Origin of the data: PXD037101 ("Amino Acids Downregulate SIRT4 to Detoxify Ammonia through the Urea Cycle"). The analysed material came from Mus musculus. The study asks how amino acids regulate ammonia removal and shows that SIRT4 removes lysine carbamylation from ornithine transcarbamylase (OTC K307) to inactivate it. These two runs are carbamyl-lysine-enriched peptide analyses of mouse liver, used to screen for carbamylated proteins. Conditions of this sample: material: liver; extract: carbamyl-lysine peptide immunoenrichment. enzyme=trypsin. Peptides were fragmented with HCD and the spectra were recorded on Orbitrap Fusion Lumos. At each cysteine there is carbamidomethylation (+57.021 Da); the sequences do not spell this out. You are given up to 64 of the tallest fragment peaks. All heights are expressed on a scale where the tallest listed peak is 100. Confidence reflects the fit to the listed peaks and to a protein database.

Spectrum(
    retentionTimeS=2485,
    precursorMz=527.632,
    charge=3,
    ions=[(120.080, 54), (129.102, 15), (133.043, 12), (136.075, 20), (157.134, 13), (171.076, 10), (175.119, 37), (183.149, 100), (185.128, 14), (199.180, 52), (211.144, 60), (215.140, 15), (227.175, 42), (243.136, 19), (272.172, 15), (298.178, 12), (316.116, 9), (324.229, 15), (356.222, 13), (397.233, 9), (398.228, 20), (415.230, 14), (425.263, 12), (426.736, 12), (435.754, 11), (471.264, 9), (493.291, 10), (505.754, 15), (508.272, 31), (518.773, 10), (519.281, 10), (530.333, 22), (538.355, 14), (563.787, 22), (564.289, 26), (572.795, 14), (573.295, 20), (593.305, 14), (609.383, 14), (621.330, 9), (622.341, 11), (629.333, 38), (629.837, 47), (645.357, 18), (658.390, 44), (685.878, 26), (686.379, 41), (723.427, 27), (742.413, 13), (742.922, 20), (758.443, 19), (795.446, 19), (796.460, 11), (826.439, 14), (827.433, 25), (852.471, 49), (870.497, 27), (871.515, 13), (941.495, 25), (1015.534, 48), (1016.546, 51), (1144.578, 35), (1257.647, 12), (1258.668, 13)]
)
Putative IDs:
1) PLLLEYGHQELLR (very strong)
Modifications: none
Calculated mass: 1579.8722 Da
Cleavages seen: 10 of 12
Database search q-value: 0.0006
Taxon: Mus musculus
Order not shown by the fragments: E10-L12
Peaks accounted for:
a2: 183.149
b2: 211.144
internal LL-CO: 199.180
y8 13C: 1016.546
y7: 852.471
y8: 1015.534
y10++ 13C: 629.837
y5: 658.390
internal LL: 227.175
y11++ 13C: 686.379
y10++: 629.333
y1: 175.119
y9: 1144.578
y8++: 508.272
y9-H2O++ 13C: 564.289
y11++: 685.878
y9-H2O++: 563.787
y4: 530.333
y12++ 13C: 742.922
y6++: 398.228
immonium Y: 136.075
y9++ 13C: 573.295
y6: 795.446
internal LE: 243.136
b3: 324.229
internal LE-CO: 215.140
y9++: 572.795
y12++: 742.413
internal LLE: 356.222
y10: 1257.647
y7++: 426.736
internal LLEY: 519.281